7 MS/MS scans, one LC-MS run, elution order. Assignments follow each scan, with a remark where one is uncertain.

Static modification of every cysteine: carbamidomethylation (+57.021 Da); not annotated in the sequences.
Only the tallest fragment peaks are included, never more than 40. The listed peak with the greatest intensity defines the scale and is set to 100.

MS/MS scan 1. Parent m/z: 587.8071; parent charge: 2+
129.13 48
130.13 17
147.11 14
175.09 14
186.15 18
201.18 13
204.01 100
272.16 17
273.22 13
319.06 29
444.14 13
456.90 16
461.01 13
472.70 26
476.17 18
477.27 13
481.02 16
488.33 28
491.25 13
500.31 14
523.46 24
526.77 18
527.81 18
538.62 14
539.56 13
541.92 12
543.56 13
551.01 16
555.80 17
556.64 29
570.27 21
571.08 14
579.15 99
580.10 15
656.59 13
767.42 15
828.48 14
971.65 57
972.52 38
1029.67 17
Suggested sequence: ELREGVTADGK
Posterior probability: 0.99
Explained peaks:
129.13 48 <y1-H2O>
130.13 17 <n/a>
147.11 14 <y1>
175.09 14 <n/a>
186.15 18 <y2-H2O>
201.18 13 <n/a>
204.01 100 <y2>
272.16 17 <n/a>
273.22 13 <n/a>
319.06 29 <y3>
444.14 13 <n/a>
456.90 16 <n/a>
461.01 13 <n/a>
472.70 26 <n/a>
476.17 18 <n/a>
477.27 13 <n/a>
481.02 16 <n/a>
488.33 28 <n/a>
491.25 13 <y5>
500.31 14 <a4>
523.46 24 <y10^2>
526.77 18 <n/a>
527.81 18 <n/a>
538.62 14 <n/a>
539.56 13 <n/a>
541.92 12 <n/a>
543.56 13 <n/a>
551.01 16 <n/a>
555.80 17 <n/a>
556.64 29 <n/a>
570.27 21 <n/a>
571.08 14 <n/a>
579.15 99 <p-H2O^2>
580.10 15 <n/a>
656.59 13 <n/a>
767.42 15 <b7-H2O>
828.48 14 <n/a>
971.65 57 <b9>
972.52 38 <b9 iso1>
1029.67 17 <n/a>

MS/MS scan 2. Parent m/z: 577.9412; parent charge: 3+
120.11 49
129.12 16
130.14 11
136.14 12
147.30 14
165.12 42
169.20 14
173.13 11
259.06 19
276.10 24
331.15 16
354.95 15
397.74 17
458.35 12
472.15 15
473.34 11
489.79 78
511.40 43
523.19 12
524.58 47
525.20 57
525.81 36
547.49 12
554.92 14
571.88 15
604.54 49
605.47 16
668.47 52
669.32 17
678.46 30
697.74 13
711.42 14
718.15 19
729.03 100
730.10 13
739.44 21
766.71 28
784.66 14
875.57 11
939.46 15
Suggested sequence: FQTFDDPSHAKGPER
Posterior probability: 0.99
Explained peaks:
120.11 49 <immonium F>
129.12 16 <n/a>
130.14 11 <n/a>
136.14 12 <n/a>
147.30 14 <n/a>
165.12 42 <n/a>
169.20 14 <n/a>
173.13 11 <n/a>
259.06 19 <b2-NH3>
276.10 24 <b2>
331.15 16 <n/a>
354.95 15 <n/a>
397.74 17 <y7^2>
458.35 12 <y4>
472.15 15 <n/a>
473.34 11 <n/a>
489.79 78 <y9^2>
511.40 43 <n/a>
523.19 12 <n/a>
524.58 47 <n/a>
525.20 57 <n/a>
525.81 36 <n/a>
547.49 12 <y10^2>
554.92 14 <n/a>
571.88 15 <n/a>
604.54 49 <y11^2>
605.47 16 <n/a>
668.47 52 <n/a>
669.32 17 <n/a>
678.46 30 <y12^2>
697.74 13 <n/a>
711.42 14 <n/a>
718.15 19 <n/a>
729.03 100 <y13^2>
730.10 13 <n/a>
739.44 21 <n/a>
766.71 28 <n/a>
784.66 14 <n/a>
875.57 11 <n/a>
939.46 15 <n/a>

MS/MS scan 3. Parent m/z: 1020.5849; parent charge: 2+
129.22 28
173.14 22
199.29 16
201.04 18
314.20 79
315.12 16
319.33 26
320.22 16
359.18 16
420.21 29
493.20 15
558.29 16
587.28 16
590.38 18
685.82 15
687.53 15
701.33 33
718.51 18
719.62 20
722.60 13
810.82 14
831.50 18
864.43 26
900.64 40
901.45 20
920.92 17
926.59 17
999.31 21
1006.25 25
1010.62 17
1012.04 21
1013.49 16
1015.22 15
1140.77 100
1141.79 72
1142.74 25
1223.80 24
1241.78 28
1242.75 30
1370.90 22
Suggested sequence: SILIDEKTPILVQGITGDK
Posterior probability: 0.99
Explained peaks:
129.22 28 <y1-H2O>
173.14 22 <a2>
199.29 16 <n/a>
201.04 18 <b2>
314.20 79 <b3>
315.12 16 <n/a>
319.33 26 <y3>
320.22 16 <n/a>
359.18 16 <n/a>
420.21 29 <y4>
493.20 15 <n/a>
558.29 16 <n/a>
587.28 16 <n/a>
590.38 18 <y6>
685.82 15 <y13^2>
687.53 15 <n/a>
701.33 33 <y7-NH3>
718.51 18 <y7>
719.62 20 <n/a>
722.60 13 <n/a>
810.82 14 <n/a>
831.50 18 <n/a>
864.43 26 <y16^2>
900.64 40 <b8>
901.45 20 <b8 iso1>
920.92 17 <y17^2>
926.59 17 <n/a>
999.31 21 <n/a>
1006.25 25 <n/a>
1010.62 17 <n/a>
1012.04 21 <n/a>
1013.49 16 <n/a>
1015.22 15 <n/a>
1140.77 100 <y11>
1141.79 72 <y11 iso1>
1142.74 25 <n/a>
1223.80 24 <b11>
1241.78 28 <y12>
1242.75 30 <n/a>
1370.90 22 <n/a>

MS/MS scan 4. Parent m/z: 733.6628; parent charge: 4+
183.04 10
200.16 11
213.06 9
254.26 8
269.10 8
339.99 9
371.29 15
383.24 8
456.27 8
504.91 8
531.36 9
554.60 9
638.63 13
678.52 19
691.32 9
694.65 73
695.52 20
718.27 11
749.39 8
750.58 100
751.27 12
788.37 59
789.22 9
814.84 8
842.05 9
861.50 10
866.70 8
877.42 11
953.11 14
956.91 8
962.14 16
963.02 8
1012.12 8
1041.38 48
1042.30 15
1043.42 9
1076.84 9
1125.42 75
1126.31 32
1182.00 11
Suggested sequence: AQSALVLPAPAGVEADRLVVIGLGSEKDR
Posterior probability: 0.90
Explained peaks:
183.04 10 <b2-NH3>
200.16 11 <b2>
213.06 9 <n/a>
254.26 8 <n/a>
269.10 8 <b3-H2O>
339.99 9 <n/a>
371.29 15 <n/a>
383.24 8 <n/a>
456.27 8 <n/a>
504.91 8 <n/a>
531.36 9 <n/a>
554.60 9 <n/a>
638.63 13 <y18^3>
678.52 19 <n/a>
691.32 9 <y6>
694.65 73 <y20^3>
695.52 20 <n/a>
718.27 11 <y21^3>
749.39 8 <n/a>
750.58 100 <y22^3>
751.27 12 <n/a>
788.37 59 <y23^3>
789.22 9 <n/a>
814.84 8 <n/a>
842.05 9 <n/a>
861.50 10 <y8>
866.70 8 <n/a>
877.42 11 <n/a>
953.11 14 <n/a>
956.91 8 <y18^2>
962.14 16 <n/a>
963.02 8 <n/a>
1012.12 8 <n/a>
1041.38 48 <y20^2>
1042.30 15 <n/a>
1043.42 9 <n/a>
1076.84 9 <y21^2 or b12>
1125.42 75 <y22^2>
1126.31 32 <n/a>
1182.00 11 <y23^2>

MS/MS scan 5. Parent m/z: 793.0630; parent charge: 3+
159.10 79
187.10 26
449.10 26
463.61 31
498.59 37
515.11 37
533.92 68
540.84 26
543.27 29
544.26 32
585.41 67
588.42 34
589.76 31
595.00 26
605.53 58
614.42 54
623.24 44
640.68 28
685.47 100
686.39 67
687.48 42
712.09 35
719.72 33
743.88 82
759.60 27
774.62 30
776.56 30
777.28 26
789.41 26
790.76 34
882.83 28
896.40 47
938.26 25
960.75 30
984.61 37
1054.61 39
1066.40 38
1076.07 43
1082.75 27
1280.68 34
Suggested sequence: HAAEQEDDVAVDLWIPSLSGPK
Posterior probability: 0.90
Explained peaks:
159.10 79 <immonium W>
187.10 26 <n/a>
449.10 26 <b8^2>
463.61 31 <n/a>
498.59 37 <b9^2>
515.11 37 <n/a>
533.92 68 <b10^2>
540.84 26 <n/a>
543.27 29 <n/a>
544.26 32 <n/a>
585.41 67 <n/a>
588.42 34 <y6>
589.76 31 <n/a>
595.00 26 <n/a>
605.53 58 <n/a>
614.42 54 <n/a>
623.24 44 <n/a>
640.68 28 <b12^2>
685.47 100 <y7>
686.39 67 <n/a>
687.48 42 <n/a>
712.09 35 <n/a>
719.72 33 <n/a>
743.88 82 <n/a>
759.60 27 <n/a>
774.62 30 <n/a>
776.56 30 <n/a>
777.28 26 <n/a>
789.41 26 <n/a>
790.76 34 <b14^2>
882.83 28 <n/a>
896.40 47 <b8>
938.26 25 <n/a>
960.75 30 <n/a>
984.61 37 <y9>
1054.61 39 <n/a>
1066.40 38 <b10>
1076.07 43 <n/a>
1082.75 27 <n/a>
1280.68 34 <b12>

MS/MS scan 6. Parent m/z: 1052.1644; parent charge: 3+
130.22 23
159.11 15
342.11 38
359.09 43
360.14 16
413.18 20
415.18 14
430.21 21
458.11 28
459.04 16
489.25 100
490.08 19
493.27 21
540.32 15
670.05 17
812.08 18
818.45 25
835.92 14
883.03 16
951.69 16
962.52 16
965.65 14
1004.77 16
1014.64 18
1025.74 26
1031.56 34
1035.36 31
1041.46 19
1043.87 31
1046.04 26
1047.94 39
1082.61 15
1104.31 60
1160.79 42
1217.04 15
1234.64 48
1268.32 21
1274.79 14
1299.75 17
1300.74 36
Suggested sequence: WGDVVMM[Oxidation]LTPDELQGDIYKESLEPNMK
Posterior probability: 0.50
Not ruled out: WGDVVM[Oxidation]MLTPDELQGDIYKESLEPNMK, 0.40
Explained peaks, assuming the first:
130.22 23 <n/a>
159.11 15 <immonium W>
342.11 38 <n/a>
359.09 43 <b3>
360.14 16 <n/a>
413.18 20 <n/a>
415.18 14 <n/a>
430.21 21 <a4>
458.11 28 <b4>
459.04 16 <n/a>
489.25 100 <y4>
490.08 19 <y4 iso1>
493.27 21 <n/a>
540.32 15 <n/a>
670.05 17 <n/a>
812.08 18 <n/a>
818.45 25 <y7>
835.92 14 <b15-H2O^2>
883.03 16 <y15^2>
951.69 16 <n/a>
962.52 16 <n/a>
965.65 14 <n/a>
1004.77 16 <y17^2>
1014.64 18 <n/a>
1025.74 26 <n/a>
1031.56 34 <b18-H2O^2 or b9-H2O>
1035.36 31 <n/a>
1041.46 19 <n/a>
1043.87 31 <n/a>
1046.04 26 <n/a>
1047.94 39 <n/a>
1082.61 15 <n/a>
1104.31 60 <y19^2 or b19^2>
1160.79 42 <y20^2>
1217.04 15 <n/a>
1234.64 48 <n/a>
1268.32 21 <n/a>
1274.79 14 <n/a>
1299.75 17 <y22^2>
1300.74 36 <n/a>

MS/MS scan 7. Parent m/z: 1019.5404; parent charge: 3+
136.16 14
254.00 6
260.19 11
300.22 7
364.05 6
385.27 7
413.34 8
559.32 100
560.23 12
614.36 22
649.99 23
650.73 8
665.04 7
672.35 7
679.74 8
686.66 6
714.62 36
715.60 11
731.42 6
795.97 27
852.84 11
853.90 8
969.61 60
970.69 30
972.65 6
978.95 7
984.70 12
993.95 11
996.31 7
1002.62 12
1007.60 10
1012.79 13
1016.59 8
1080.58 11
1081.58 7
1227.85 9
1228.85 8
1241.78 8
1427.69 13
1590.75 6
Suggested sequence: AMAIIHDEAQFAEYLLGTLPSLIPSDIK
Posterior probability: 0.90
Explained peaks:
136.16 14 <immonium Y>
254.00 6 <n/a>
260.19 11 <y2>
300.22 7 <n/a>
364.05 6 <n/a>
385.27 7 <n/a>
413.34 8 <n/a>
559.32 100 <y5>
560.23 12 <y5 iso1>
614.36 22 <b11^2>
649.99 23 <b12^2>
650.73 8 <n/a>
665.04 7 <n/a>
672.35 7 <y6>
679.74 8 <n/a>
686.66 6 <n/a>
714.62 36 <b13^2>
715.60 11 <n/a>
731.42 6 <n/a>
795.97 27 <b14^2>
852.84 11 <b15^2>
853.90 8 <n/a>
969.61 60 <y9>
970.69 30 <y9 iso1>
972.65 6 <n/a>
978.95 7 <b18-H2O^2>
984.70 12 <n/a>
993.95 11 <n/a>
996.31 7 <n/a>
1002.62 12 <n/a>
1007.60 10 <n/a>
1012.79 13 <n/a>
1016.59 8 <n/a>
1080.58 11 <b10>
1081.58 7 <b10 iso1>
1227.85 9 <n/a>
1228.85 8 <n/a>
1241.78 8 <n/a>
1427.69 13 <b13>
1590.75 6 <b14>

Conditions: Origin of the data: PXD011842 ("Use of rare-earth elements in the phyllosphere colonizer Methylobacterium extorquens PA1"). The material is from Methylorubrum extorquens PA1. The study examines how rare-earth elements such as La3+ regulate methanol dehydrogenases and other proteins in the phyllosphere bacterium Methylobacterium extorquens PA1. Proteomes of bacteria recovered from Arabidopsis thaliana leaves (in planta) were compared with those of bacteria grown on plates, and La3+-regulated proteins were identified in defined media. Recorded for this sample: strain: PA1; material: bacterial cells. Enzyme: trypsin. Fragmentation by HCD; spectra measured on Orbitrap Fusion. Fragments were measured at unit resolution, so match them within 0.5 m/z.